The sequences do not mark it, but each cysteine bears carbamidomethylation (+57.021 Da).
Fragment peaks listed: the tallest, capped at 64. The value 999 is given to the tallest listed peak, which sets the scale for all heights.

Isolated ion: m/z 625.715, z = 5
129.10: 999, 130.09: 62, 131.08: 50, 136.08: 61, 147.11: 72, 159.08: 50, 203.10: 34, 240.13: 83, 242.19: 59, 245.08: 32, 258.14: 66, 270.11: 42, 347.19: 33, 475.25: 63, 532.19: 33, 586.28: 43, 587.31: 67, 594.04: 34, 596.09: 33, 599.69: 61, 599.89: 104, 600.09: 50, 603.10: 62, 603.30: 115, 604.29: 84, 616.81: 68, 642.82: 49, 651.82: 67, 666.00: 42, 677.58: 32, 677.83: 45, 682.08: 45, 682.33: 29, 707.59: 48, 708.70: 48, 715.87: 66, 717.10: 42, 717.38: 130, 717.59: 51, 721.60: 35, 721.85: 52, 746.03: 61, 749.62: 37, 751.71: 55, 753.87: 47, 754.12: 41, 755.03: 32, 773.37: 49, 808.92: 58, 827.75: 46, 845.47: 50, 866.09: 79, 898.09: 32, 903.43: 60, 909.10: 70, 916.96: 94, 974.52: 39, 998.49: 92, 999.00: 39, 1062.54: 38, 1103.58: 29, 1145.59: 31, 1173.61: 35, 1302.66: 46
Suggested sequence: LKGTEDEVEKYSESVKEAQEKLEQAEK (0.99)
Modified residues: none
Explained intensity: 71%
Cleavages seen: 21 of 26
Organism: Homo sapiens
Observed mass: 3123.539 Da
Order taken from the database: G3-T4, S12-E13, S14-V15, A18-Q19, A25-E26
Fragment annotation: 147.11 is y1; 347.19 is y3; 475.25 is y4; 604.29 is y5; 717.38 is y6; 845.47 is y7; 974.52 is y8; 1173.61 is y10; 587.31 is y10²⁺; 1302.66 is y11; 651.82 is y11²⁺; 715.87 is y12²⁺; 808.92 is y14²⁺; 916.96 is y16²⁺; 998.49 is y17²⁺; 666.00 is y17³⁺; 1062.54 is y18²⁺; 708.70 is y18³⁺; 751.71 is y19³⁺; 827.75 is y21³⁺; 866.09 is y22³⁺; 909.10 is y23³⁺; 603.10 is y26⁵⁺; 242.19 is b2; 773.37 is b7; 129.10 is y1-H2O; 130.09 is y1-NH3; 258.14 is y2-H2O; 586.28 is y5-H2O; 642.82 is y11-H2O²⁺; 903.43 is b16-NH3²⁺; 131.08 is internal GT-CO; 159.08 is internal GT; 245.08 is internal ED; 136.08 is Imm-Y; 603.30 is y26⁵⁺ iso1

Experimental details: The sample under study is from Homo sapiens. Sample details: clinical group: histologically normal; time: fetal; material: heart; extract: basic reversed-phase peptide fractionation; method: basic reversed-phase fractionation, LTQ Orbitrap Elite; fraction: 29. Enzyme used for proteolysis: trypsin. Peptides were fragmented with HCD.